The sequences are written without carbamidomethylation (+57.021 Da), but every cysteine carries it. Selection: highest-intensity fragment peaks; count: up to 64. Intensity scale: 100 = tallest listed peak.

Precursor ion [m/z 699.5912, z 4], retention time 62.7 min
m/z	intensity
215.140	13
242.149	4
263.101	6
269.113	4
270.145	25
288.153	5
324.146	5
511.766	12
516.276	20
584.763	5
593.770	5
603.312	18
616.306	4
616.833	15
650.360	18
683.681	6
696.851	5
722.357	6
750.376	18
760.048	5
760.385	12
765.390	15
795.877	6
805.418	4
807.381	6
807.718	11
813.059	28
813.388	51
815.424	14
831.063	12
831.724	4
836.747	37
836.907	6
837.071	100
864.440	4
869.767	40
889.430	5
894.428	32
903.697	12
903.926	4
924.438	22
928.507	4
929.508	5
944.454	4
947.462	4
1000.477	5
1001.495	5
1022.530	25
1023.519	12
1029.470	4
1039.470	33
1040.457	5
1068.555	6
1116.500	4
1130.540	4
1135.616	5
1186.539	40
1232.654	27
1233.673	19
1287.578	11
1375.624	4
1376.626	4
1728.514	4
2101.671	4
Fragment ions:
- 650.360: y5
- 765.390: y6
- 894.428: y7
- 1022.530: y8
- 511.766: y8++
- 1135.616: y9
- 1232.654: y10
- 616.833: y10++
- 696.851: y11++
- 683.681: y17+++
- 813.059: y20+++
- 836.747: y21+++
- 869.767: y22+++
- 288.153: b3
- 831.724: b22+++
- 795.877: y13-NH3++
- 1130.540: y19-NH3++
- 270.145: b3-H2O
- 813.388: y20+++ isotope
Interpretation: STVACIDRN[Deamidated]GLQSCPIKEDSFLQR - leaning, 80%; or STVACIDRNGLQ[Deamidated]SCPIKEDSFLQR - doubtful, 15%
Localization is not certain.
Protein match: Epidermal growth factor receptor (EGFR, P00533) | Residues: 1045-1068 | Protein's organism: Homo sapiens | Precursor neutral mass: 2794.336 Da

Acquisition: Organism: Homo sapiens. Conditions of this sample: material: cells; genotype: EGFR Y998A; treatment: EGF; extract: EGFR immunoprecipitate; method: AP-MS, Q Exactive. Precursor fragmentation: HCD.